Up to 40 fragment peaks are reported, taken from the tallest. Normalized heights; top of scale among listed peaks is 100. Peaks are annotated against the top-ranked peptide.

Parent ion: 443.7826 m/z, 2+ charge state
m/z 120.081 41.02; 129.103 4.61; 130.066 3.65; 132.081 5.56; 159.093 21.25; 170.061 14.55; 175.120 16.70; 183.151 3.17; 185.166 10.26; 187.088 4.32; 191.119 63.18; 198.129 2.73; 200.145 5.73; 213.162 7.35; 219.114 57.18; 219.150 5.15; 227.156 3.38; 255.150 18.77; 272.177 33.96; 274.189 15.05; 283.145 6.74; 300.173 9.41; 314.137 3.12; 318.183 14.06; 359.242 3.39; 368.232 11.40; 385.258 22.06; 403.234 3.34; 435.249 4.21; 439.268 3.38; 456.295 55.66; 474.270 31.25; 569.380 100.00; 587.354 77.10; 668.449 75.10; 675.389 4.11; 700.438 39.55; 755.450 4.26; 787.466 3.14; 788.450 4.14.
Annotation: immonium F at 120.081, y1 at 175.120, int(VL-CO) at 185.166, a2 at 191.119, int(VL) at 213.162, b2 at 219.114, b3-H2O at 300.173, b3 at 318.183, y3-NH3 at 368.232, y3 at 385.258, y4-NH3 at 439.268, y4 at 456.295, y5 at 569.380, y6 at 668.449
ID: AFVLAPLR [0.99]
Formula: C43H71N11O9 | Precursor mass error: +7.9 ppm | Explained intensity: 60% | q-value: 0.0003 | Taxon: Acididesulfobacillus acetoxydans | Residues whose order the peaks leave open: A1-F2, P6-L7
Probably mixed in: WLIAEVR (2+), giving y2 at 274.189, y3 at 403.234, y4 at 474.270, y5 at 587.354, y6 at 700.438

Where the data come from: Sample organism: Acididesulfobacillus acetoxydans. Sample details: strain: DSM 29876; material: cells; medium: anoxic basal medium with glycerol and yeast extract; time: mid-exponential phase; treatment: nitrate as electron acceptor (20 mM nitrate). Digestion protease: trypsin. Precursors were fragmented using HCD; instrument: Orbitrap Exploris 480.